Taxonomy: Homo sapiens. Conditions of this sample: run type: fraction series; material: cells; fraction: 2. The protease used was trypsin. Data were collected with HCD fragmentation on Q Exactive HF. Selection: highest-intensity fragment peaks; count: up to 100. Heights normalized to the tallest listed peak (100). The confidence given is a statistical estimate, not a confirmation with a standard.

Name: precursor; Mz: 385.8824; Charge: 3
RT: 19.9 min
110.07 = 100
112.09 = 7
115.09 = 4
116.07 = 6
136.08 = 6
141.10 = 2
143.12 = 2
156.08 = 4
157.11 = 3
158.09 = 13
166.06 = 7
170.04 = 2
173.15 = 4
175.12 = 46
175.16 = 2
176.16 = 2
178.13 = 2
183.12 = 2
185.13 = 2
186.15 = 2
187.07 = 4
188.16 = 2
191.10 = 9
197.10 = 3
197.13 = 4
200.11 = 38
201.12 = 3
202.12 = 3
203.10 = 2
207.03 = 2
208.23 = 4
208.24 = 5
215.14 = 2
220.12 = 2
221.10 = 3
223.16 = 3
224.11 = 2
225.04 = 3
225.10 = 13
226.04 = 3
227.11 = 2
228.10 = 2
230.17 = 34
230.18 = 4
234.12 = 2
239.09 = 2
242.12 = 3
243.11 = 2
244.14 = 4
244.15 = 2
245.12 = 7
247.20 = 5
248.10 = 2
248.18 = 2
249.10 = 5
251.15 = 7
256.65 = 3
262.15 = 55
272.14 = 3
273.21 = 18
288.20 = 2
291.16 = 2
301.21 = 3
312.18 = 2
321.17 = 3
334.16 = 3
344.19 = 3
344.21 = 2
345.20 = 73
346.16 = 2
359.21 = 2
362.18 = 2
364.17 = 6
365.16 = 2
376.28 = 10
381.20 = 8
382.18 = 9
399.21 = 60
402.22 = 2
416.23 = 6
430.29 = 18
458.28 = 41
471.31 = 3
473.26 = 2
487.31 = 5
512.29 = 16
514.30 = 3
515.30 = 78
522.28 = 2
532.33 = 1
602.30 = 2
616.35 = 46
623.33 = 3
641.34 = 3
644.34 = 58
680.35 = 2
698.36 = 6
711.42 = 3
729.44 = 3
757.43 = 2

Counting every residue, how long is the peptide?
The peptide is 8 residues long.

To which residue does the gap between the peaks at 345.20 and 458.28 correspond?
The gap equals 113.08 and corresponds to leucine or isoleucine (L/I), which has a residue mass of 113.08.

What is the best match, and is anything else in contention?
(tmt)-DLGEIHSR
Chance of being right: 99%

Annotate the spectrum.
110.07 -> imm. H, 112.09 -> imm. R-NH3, 157.11 -> y1-H2O, 158.09 -> y1-NH3, 175.12 -> y1, 187.07 -> internal GE, 191.10 -> y3-H2O²⁺, 197.10 -> internal HS-CO, 200.11 -> y3²⁺, 223.16 -> internal IH-CO, 225.10 -> internal HS, 230.17 -> intact tag, 244.14 -> y2-H2O, 245.12 -> y2-NH3, 251.15 -> internal IH, 256.65 -> y4²⁺, 262.15 -> y2, 345.20 -> b1, 381.20 -> y3-H2O, 382.18 -> y3-NH3, 399.21 -> y3, 430.29 -> a2, 458.28 -> b2, 487.31 -> a3, 512.29 -> y4, 515.30 -> b3, 616.35 -> a4, 623.33 -> y5-H2O, 641.34 -> y5, 644.34 -> b4, 680.35 -> y6-H2O, 698.36 -> y6, 729.44 -> a5, 757.43 -> b5

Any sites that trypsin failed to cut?
Missed cleavages: none.